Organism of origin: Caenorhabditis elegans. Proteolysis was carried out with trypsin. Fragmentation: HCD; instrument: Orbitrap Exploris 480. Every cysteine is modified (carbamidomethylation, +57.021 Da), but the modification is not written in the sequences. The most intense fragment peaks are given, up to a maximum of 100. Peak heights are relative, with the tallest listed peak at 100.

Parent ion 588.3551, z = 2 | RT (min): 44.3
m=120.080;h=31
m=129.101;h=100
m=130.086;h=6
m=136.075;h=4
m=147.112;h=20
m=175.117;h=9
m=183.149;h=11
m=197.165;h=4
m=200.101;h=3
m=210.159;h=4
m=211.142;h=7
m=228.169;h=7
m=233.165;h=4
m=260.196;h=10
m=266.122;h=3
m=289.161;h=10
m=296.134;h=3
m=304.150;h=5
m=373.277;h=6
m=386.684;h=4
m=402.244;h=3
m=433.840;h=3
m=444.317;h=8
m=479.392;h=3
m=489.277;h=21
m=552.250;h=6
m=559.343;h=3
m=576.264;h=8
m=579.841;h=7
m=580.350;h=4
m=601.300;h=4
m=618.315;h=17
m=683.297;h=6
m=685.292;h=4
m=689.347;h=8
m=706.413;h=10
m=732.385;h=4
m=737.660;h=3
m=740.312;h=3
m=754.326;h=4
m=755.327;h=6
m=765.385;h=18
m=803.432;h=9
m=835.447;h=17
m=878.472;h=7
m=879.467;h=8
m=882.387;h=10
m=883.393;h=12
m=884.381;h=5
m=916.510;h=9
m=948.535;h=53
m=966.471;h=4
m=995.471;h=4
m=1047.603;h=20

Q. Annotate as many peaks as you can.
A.
  147.11 y1 +K
  260.20 y2 +L
  373.28 y3 +L
  444.32 y4 +A
  559.34 y5 +D
  706.41 y6 +F
  835.45 y7 +E
  948.54 y8 +I
  1047.60 y9 +V
  228.17 b2 +KV
  732.39 b6
  803.43 b7 +A
  916.51 b8 +L
  129.10 y1-H2O
  130.09 y1-NH3
  210.16 b2-H2O
  211.14 b2-NH3
  579.84 precursor-NH3++
  120.08 F immonium

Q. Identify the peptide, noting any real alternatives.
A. KVIEFDALLK
Match probability: 99%

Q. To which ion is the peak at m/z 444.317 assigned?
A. The ion at m/z 444.317 is y4, corresponding to the last 4 residues (ALLK), charge 1+.